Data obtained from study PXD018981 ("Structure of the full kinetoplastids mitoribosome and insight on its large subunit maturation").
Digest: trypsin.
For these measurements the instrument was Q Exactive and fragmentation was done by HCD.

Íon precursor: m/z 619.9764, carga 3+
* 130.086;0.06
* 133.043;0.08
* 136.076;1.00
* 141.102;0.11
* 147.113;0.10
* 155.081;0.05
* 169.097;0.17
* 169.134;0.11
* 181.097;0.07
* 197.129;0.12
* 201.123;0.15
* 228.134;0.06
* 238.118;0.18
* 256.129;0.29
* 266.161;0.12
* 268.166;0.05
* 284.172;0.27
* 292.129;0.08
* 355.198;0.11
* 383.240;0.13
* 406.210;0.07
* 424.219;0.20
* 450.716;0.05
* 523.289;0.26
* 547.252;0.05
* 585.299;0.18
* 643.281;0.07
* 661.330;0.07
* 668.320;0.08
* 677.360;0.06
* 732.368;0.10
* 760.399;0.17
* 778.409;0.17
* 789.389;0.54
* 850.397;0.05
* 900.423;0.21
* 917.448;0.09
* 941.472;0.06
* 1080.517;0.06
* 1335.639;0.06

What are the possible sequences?
VPASPAPGTYQGFSDVHK 98%

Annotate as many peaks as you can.
130.086,y(1)-NH3
136.076,immonium Y
141.102,PA-CO internal
147.113,y(1)
155.081,PG internal
169.097,PA internal
169.134,a(2)
197.129,b(2)
238.118,PAS-H2O internal
256.129,PAS internal
266.161,y(2)-H2O
268.166,b(3)
284.172,y(2)
292.129,YQ internal
355.198,b(4)
383.240,y(3)
424.219,PASPA internal
450.716,y(8)-NH3++
523.289,b(6)
547.252,PGTYQ internal
585.299,y(5)
668.320,y(12)++
677.360,b(8)
732.368,y(6)
760.399,b(9)-H2O
778.409,b(9)
789.389,y(7)
900.423,y(8)-NH3
917.448,y(8)
941.472,b(10)
1080.517,y(9)
1335.639,y(12)

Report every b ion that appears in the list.
b2, b3, b4, b6, b8, b9 and b10.